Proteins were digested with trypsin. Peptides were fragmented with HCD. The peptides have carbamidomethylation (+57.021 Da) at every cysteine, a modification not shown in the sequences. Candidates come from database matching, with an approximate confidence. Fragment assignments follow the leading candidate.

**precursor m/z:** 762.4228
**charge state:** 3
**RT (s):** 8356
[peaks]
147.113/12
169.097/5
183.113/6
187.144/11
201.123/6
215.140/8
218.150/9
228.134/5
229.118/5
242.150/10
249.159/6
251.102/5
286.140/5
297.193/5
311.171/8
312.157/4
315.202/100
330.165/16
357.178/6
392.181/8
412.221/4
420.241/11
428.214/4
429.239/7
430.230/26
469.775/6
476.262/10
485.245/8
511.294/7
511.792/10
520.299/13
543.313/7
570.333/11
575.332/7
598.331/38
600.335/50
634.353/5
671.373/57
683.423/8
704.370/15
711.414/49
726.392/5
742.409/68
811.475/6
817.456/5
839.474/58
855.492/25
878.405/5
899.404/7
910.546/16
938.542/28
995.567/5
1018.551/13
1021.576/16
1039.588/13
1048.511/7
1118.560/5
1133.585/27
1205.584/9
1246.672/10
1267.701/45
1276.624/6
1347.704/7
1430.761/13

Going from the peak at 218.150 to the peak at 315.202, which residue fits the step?
Between the peaks lies a gap of 97.052, matching proline (P), for which the residue mass is 97.053.

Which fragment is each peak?
315.202: y3, 742.409: y8, 839.474: b7, 671.373: y7, 600.335: y6, 711.414: b6, 1267.701: b11, 598.331: b5, 938.542: b8, 1133.585: y11, 430.230: y4, 855.492: y9, 1021.576: b9-H2O, 910.546: a8, 330.165: int(TLD), 1039.588: b9, 520.299: b9++, 1018.551: y10, 1430.761: b12, 147.113: y1, 187.144: int(TL-CO), 420.241: b7++, 570.333: a5, 242.150: int(LQ), 1246.672: y12, 218.150: y2, 215.140: int(TL), 392.181: int(LDY), 485.245: b4, 683.423: a6, 543.313: y5, 511.294: b9-H2O++, 1347.704: y13, 811.475: a7, 357.178: int(AGID), 201.123: y2-NH3, 469.775: b8++, 169.097: int(PA), 634.353: b11++, 229.118: int(LD), 286.140: int(GID), 228.134: int(NI), 297.193: y3-H2O, 412.221: y4-H2O, 312.157: int(TLD-H2O)

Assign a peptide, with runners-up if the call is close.
VRDNILQVTLDYLAAGIDPAK
Reliability: 99%
Lower-ranked matches: none close

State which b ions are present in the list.
b4, b5, b6, b7, b8, b9, b11 and b12.

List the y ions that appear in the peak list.
y1, y2, y3, y4, y5, y6, y7, y8, y9, y10, y11, y12 and y13.

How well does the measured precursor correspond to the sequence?
The theoretical m/z is 762.4215, which gives an error of +1.7 ppm.